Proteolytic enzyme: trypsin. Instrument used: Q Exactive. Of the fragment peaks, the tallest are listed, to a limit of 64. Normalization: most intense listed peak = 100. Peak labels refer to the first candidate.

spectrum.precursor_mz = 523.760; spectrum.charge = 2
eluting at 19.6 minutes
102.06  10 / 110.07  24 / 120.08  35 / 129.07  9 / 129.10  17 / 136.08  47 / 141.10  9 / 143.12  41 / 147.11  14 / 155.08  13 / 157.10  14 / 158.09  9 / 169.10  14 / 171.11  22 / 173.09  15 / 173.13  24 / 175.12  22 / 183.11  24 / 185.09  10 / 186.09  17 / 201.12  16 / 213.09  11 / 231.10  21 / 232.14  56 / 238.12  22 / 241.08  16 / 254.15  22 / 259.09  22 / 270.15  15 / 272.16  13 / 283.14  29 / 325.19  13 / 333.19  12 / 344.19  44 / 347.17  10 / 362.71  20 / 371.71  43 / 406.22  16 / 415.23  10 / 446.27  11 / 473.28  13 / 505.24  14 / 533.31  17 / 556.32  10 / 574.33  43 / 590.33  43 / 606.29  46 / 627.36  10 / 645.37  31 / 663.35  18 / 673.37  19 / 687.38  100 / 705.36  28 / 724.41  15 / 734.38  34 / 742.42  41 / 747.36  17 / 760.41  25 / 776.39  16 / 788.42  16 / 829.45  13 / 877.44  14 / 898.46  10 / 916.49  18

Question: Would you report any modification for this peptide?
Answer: Modifications to report: none.

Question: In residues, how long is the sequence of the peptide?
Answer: 10 residues.

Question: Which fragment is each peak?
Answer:
y1 175.12
y2 232.14
y3 333.19
y4 446.27
y5 533.31
y6 590.33
y7 687.38
y7++ 344.19
b2 259.09
y1-NH3 158.09
b2-H2O 241.08
a1 102.06
a2 231.10
int LTG-H2O 254.15
int LTG 272.16

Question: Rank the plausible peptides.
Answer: EETPGSLTGR - 0.99

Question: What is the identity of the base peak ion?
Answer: m/z 687.38 is labelled y7, which refers to the last 7 residues (PGSLTGR), charge 1+.

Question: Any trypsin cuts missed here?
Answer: Missed sites: 0.

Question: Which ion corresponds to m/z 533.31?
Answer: The ion at m/z 533.31 is y5, corresponding to the last 5 residues (SLTGR), charge 1+.

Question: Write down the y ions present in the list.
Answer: y1, y2, y3, y4, y5, y6 and y7.